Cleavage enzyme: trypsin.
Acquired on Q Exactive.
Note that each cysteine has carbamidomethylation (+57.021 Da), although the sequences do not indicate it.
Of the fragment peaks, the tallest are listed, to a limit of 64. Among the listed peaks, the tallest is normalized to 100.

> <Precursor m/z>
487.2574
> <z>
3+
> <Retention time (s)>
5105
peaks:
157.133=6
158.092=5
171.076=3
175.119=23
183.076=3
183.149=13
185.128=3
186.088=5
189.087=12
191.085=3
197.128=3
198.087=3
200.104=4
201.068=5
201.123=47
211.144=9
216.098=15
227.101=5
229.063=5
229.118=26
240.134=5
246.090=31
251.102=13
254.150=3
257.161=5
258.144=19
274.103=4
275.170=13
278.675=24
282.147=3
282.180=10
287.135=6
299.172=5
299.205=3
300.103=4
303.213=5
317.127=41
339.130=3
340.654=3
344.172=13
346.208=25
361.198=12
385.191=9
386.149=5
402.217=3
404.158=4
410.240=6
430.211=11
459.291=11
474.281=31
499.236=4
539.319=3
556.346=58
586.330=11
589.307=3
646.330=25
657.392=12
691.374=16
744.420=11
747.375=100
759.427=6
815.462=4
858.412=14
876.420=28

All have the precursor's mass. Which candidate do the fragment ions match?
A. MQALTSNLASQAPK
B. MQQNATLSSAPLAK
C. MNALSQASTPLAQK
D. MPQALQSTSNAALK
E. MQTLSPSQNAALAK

The answer is C. Ion types: b and y; matched: 0 for A, 0 for B, 11 for C, 0 for D and 0 for E.

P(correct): 0.99
Fragment ions: 275.170 (y2), 346.208 (y3), 459.291 (y4), 556.346 (y5), 278.675 (y5^2), 657.392 (y6), 744.420 (y7), 815.462 (y8), 246.090 (b2), 317.127 (b3), 430.211 (b4), 257.161 (y2-H2O), 258.144 (y2-NH3), 539.319 (y5-NH3), 229.063 (b2-NH3), 300.103 (b3-NH3), 499.236 (b5-H2O), 402.217 (a4), 282.180 (int PLA), 287.135 (int SQA), 299.172 (int NAL), 410.240 (int PLAQ)
Likely co-fragmented peptide: VETGDIWR (2+, m/z 488.25): 175.119 (y1), 229.118 (b2), 361.198 (y2), 474.281 (y3), 589.307 (y4), 646.330 (y5), 747.375 (y6), 876.420 (y7)